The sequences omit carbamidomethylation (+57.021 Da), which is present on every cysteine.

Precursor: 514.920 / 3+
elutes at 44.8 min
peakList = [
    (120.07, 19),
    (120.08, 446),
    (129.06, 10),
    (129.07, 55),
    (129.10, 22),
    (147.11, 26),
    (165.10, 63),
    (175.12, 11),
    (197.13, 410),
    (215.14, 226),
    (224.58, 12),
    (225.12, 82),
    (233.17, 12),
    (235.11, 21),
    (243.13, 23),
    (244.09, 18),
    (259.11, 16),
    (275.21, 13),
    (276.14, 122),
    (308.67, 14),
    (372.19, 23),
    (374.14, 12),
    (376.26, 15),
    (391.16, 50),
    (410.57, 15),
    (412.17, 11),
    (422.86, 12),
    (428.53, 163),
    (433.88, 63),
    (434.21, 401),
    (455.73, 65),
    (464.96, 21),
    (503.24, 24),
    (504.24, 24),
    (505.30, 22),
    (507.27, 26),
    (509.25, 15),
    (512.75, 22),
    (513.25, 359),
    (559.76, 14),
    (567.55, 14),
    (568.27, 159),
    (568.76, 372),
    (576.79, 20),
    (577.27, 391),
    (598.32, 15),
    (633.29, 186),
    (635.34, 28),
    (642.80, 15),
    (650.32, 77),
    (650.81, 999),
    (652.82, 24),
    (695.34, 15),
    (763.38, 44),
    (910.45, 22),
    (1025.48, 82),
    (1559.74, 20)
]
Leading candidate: EIFQDFQ(+0.98)EETKK
Chance of being right: 0.90
Modifications: deamidation on Q7 | Molecular formula: C69H103N15O25 | Calculated mass: 1541.7250 Da | Intensity explained: 77% | Backbone bonds with an ion: 9 of 11 | Protein: La-related protein 1B (LARP1B, Q659C4) | Organism: Homo sapiens | Observed mass: 1541.738 Da | Residues the ladder does not order: E1-I2, Q7-E8
Annotated peaks: 650.81 [y10^2+] | 120.08 [immonium F] | 434.21 [y10^3+] | 577.27 [y9^2+] | 568.76 [y9-NH3^2+] | 513.25 [y8^2+] | 215.14 [a2] | 633.29 [b5] | 568.27 [y9-H2O^2+] | 276.14 [FQ internal] | 1025.48 [y8] | 225.12 [b2-H2O] | 455.73 [y7^2+] | 391.16 [FQD internal] | 763.38 [y6] | 147.11 [y1] | 504.24 [y8-H2O^2+] | 372.19 [b3-H2O] | 243.13 [b2] | 129.10 [y1-H2O] | 910.45 [y7] | 505.30 [y4] | 244.09 [QD internal] | 376.26 [y3] | 308.67 [y5-H2O^2+] | 275.21 [y2]

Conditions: The origin of the sample is Homo sapiens. Proteins were digested with trypsin. The fragmentation method was HCD.